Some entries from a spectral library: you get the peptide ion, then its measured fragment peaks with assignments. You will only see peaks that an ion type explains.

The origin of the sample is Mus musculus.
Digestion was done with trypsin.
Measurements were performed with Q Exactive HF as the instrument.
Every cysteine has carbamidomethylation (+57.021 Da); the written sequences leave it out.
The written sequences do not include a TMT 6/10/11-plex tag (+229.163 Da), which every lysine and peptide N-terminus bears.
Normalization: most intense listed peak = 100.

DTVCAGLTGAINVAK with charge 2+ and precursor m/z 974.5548
228.135 4 int(IN)
230.171 100 tag ion
289.097 6 int(CAG)
345.198 38 b1+
358.266 15 y1-H2O+
376.276 50 y1+
418.251 18 a2+
428.236 5 b2-H2O+
446.246 42 b2+
447.314 42 y2+
517.320 19 a3+
527.304 4 b3-H2O+
545.314 28 b3+
546.383 15 y3+
660.425 26 y4+
677.350 15 a4+
705.346 32 b4+
748.387 7 a5+
773.511 9 y5+
776.383 20 b5+
833.405 43 b6+
844.552 4 y6+
901.569 14 y7+
918.495 10 a7+
946.489 20 b7+
1002.618 11 y8+
1029.522 3 b8-H2O+
1047.537 9 b8+
1086.547 4 b9-H2O+
1104.558 11 b9+
1147.599 5 a10+
1172.722 8 y10+
1175.597 17 b10+
1243.762 5 y11+
1288.682 6 b11+
1402.722 7 b12+
Est. probability: 0.99

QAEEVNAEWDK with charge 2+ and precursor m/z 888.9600
159.092 2 W immonium
186.088 3 int(NA)
201.088 3 int(AE)
230.171 100 tag ion
330.129 2 int(AEE)
330.235 18 a1+
358.230 30 b1+
376.277 56 y1+
401.273 5 a2+
429.268 14 b2+
473.294 5 y2-H2O+
491.305 9 y2+
530.315 6 a3+
558.310 20 b3+
659.359 11 a4+
677.385 14 y3+
687.353 30 b4+
758.428 3 a5+
786.423 10 b5+
806.426 5 y4+
872.474 2 a6+
877.463 4 y5+
900.466 13 b6+
971.503 6 b7+
991.508 5 y6+
1072.550 2 a8+
1090.577 3 y7+
1100.545 6 b8+
1401.647 2 b10+
1419.690 3 y10+
Est. probability: 0.90

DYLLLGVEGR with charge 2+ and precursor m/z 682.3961
102.056 14 E immonium
112.087 7 R-NH3 immonium
136.076 23 Y immonium
157.097 6 int(GV)
158.093 19 y1-NH3+
175.119 36 y1+
187.072 4 int(EG)
215.114 9 y2-NH3+
230.170 100 tag ion
232.141 31 y2+
277.155 7 int(YL)
345.197 38 b1+
480.264 11 a2+
508.261 25 b2+
517.272 7 y5+
593.349 9 a3+
621.346 38 b3+
630.360 8 y6+
706.432 5 a4+
734.430 33 b4+
743.441 4 y7+
847.521 7 b5+
856.525 6 y8+
904.536 15 b6+
1019.589 19 y9+
Est. probability: 0.99

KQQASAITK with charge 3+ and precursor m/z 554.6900
230.171 100 tag ion
294.218 18 b1++
358.247 15 b2++
376.277 38 y1+
422.277 35 b3++
457.796 21 b4++
477.324 56 y2+
492.307 10 b5-H2O++
501.312 58 b5++
527.823 4 b6-H2O++
536.830 36 b6++
549.018 4 parent-NH3+++
559.431 4 a1+
587.431 17 b1+
590.410 23 y3+
593.371 13 b7++
643.897 4 b8++
661.446 23 y4+
748.479 25 y5+
819.514 17 y6+
947.574 4 y7+
1001.616 10 b5+
1044.659 7 a6+
1072.650 13 b6+
1075.631 8 y8+
1185.731 7 b7+
Est. probability: 0.99